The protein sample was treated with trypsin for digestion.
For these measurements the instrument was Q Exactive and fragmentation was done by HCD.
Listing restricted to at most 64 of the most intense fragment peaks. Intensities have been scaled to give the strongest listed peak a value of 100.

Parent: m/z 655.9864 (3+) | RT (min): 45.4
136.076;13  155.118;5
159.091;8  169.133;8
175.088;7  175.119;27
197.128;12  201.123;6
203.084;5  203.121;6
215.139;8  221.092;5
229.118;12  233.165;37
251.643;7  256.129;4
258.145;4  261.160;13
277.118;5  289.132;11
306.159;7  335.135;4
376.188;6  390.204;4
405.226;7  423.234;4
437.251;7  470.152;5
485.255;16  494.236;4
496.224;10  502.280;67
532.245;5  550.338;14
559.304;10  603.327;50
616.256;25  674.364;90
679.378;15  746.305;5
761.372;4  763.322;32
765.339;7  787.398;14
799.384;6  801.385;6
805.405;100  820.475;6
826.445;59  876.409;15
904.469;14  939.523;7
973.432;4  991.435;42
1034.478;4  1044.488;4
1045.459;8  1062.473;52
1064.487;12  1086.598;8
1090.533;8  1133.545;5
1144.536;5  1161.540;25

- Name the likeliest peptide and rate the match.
  1. KEENDFLDAVMATPVMR (almost certain, 99%)

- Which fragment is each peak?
  - 169.13: int. PV-CO
- 175.09: int. MA-CO
- 175.12: y1
- 197.13: int. PV
- 201.12: int. LD-CO
- 203.08: int. MA
- 229.12: int. LD
- 233.17: int. FL-CO
- 251.64: y4++
- 258.15: b2
- 261.16: int. FL
- 289.13: y2-NH3
- 306.16: y2
- 376.19: int. DFL
- 405.23: y3
- 485.26: y4-NH3
- 496.22: b8++
- 502.28: y4
- 603.33: y5
- 616.26: b5
- 674.36: y6
- 746.31: b6-NH3
- 763.32: b6
- 787.40: y7-H2O
- 805.41: y7
- 876.41: b7
- 904.47: y8
- 973.43: b8-H2O
- 991.44: b8
- 1034.48: a9
- 1062.47: b9
- 1090.53: y10
- 1133.55: a10
- 1161.54: b10